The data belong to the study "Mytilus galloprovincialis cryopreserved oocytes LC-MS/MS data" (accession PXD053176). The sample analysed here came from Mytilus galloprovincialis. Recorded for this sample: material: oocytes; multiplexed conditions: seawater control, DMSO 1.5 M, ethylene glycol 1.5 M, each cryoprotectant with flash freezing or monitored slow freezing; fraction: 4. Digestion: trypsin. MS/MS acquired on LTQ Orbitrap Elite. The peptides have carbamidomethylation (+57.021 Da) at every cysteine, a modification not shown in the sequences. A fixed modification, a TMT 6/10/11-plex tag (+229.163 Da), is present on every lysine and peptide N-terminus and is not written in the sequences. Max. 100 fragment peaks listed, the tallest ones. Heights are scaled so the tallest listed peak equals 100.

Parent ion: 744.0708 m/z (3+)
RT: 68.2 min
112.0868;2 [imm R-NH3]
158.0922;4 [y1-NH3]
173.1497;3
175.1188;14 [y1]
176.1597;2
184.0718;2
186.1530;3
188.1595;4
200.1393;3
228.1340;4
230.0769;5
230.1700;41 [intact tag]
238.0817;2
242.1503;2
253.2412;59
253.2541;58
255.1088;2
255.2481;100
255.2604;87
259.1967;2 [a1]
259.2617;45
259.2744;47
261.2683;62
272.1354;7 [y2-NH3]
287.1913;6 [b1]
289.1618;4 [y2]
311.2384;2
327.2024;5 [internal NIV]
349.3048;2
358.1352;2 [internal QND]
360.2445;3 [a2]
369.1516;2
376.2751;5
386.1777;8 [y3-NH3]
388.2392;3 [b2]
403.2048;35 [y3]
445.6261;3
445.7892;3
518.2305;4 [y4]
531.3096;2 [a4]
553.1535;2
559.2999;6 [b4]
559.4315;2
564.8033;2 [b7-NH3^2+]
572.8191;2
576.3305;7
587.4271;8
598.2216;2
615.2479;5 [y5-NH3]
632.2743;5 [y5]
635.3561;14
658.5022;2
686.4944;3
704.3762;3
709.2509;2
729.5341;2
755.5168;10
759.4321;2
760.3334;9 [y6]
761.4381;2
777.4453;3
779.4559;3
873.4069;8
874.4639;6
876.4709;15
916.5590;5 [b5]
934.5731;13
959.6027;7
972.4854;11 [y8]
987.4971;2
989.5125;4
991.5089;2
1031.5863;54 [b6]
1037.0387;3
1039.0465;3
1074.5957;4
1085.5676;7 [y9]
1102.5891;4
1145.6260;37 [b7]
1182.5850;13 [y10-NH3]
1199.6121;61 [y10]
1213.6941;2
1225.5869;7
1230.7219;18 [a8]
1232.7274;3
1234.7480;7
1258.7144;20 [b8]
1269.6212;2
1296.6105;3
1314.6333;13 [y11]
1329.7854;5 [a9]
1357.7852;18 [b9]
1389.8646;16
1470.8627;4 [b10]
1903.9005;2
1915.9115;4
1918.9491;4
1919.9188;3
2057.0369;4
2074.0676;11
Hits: {"GTGNKN[Deamidated]NIVIQNDNNR": "99%"}
Modifications: deamidation on N6
Monoisotopic mass: 2229.1868 Da
Share of listed intensity explained: 38%
Cleavages seen: 14 of 15
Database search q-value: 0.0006
Neutral mass: 2229.191 Da
Stretches of unproven order: G3-N4